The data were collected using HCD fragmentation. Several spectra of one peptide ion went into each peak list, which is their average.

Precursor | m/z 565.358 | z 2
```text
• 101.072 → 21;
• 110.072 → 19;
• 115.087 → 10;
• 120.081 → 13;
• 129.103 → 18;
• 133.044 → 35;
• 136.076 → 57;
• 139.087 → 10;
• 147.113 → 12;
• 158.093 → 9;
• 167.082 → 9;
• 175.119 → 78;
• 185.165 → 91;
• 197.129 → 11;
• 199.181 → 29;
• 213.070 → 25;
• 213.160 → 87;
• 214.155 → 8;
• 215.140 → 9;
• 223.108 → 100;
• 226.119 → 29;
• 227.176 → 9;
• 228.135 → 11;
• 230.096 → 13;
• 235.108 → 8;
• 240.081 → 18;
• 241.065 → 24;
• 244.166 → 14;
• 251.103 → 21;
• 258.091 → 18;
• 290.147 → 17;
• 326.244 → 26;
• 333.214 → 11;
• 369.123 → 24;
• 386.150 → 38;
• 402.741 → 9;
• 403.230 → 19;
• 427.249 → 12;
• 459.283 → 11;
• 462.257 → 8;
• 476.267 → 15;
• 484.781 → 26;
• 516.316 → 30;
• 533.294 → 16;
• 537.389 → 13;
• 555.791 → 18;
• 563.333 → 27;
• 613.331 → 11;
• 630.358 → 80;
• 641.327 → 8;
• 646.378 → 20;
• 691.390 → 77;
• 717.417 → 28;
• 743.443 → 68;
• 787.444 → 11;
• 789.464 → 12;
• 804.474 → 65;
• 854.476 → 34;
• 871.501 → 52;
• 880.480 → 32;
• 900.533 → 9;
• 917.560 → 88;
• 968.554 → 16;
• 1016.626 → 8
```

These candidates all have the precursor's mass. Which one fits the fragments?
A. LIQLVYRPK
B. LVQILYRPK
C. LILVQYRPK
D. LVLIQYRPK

The answer is D, LVLIQYRPK. Matched fragment ions of the b and y series: 5 for A, 7 for B, 6 for C and 11 for D.

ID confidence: 0.99
Fragment matches: 147.113 (y1 +K) | 244.166 (y2 +P) | 563.333 (y4 +YR) | 691.390 (y5 +Q) | 804.474 (y6 +I) | 402.741 (y6 2+) | 917.560 (y7 +L) | 459.283 (y7 2+) | 1016.626 (y8 +V) | 213.160 (b2 +LV) | 326.244 (b3 +L) | 129.103 (y1-H2O) | 787.444 (y6-NH3) | 900.533 (y7-NH3) | 185.165 (a2) | 101.072 (imm(Q)) | 136.076 (imm(Y))